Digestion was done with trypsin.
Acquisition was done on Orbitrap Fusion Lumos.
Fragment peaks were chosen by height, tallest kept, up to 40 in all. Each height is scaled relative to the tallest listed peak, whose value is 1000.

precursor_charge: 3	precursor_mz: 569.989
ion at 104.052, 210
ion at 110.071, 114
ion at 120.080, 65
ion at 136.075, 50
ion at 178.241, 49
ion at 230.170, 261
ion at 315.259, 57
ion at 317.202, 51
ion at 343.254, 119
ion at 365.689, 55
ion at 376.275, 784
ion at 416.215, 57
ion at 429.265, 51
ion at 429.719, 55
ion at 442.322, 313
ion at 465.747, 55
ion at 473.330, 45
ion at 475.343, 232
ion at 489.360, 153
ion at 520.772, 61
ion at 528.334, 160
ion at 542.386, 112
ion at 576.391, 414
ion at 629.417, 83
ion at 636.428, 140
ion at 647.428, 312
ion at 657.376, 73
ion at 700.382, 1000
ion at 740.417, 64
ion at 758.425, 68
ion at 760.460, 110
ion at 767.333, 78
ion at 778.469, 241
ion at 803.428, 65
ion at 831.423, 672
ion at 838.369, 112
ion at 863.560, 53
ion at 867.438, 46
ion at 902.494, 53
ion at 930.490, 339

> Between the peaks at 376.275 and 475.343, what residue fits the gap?
The gap equals 99.068 and corresponds to valine (V), which has a residue mass of 99.068.

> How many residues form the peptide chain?
13 residues long.

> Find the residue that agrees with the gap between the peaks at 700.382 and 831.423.
With a residue mass of 131.040, methionine (M) matches the gap of 131.041.

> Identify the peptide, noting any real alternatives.
[TMT6plex]-AAGVGDMVMATVK[TMT6plex]
Posterior probability: 99%

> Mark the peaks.
104.052 imm(M), 230.170 tag ion, 376.275 y1+, 429.265 b3+, 475.343 y2+, 528.334 b4+, 576.391 y3+, 629.417 y4-H2O+, 647.428 y4+, 700.382 b6+, 760.460 y5-H2O+, 778.469 y5+, 803.428 a7+, 831.423 b7+, 902.494 a8+, 930.490 b8+

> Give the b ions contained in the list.
b3, b4, b6, b7 and b8.